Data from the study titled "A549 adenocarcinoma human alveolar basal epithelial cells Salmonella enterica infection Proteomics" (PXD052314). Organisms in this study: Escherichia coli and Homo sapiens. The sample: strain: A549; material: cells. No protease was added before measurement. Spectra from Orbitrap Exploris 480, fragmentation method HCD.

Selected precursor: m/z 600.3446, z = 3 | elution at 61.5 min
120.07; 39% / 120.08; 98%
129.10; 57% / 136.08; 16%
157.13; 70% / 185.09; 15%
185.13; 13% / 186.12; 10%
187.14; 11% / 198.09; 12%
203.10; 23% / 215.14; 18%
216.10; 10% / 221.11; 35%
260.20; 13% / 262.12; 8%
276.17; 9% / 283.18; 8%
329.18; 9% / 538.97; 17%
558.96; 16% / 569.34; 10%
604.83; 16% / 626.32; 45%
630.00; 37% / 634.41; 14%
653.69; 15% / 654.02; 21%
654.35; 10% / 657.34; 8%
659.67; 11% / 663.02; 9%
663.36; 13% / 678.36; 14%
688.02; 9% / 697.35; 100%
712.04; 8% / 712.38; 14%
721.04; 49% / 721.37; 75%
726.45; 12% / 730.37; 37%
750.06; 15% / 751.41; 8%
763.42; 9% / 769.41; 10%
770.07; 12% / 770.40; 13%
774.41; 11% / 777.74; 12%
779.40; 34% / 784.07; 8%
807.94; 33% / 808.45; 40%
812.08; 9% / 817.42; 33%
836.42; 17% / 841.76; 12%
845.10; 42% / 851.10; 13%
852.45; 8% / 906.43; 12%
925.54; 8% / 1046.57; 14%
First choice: AIPGKKGTPWEGGLFKL, 90%
Calculated monoisotopic mass: 1798.0141 Da
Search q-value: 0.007
Species: Homo sapiens
Observed mass: 1798.012 Da
Ion assignments:
mz,ion
260.20,y2
763.42,y7
1046.57,y9
807.94,y15^2+
538.97,y15^3+
185.13,b2
634.41,b7-H2O
157.13,a2
120.08,imm. F
808.45,y15^2+ isotope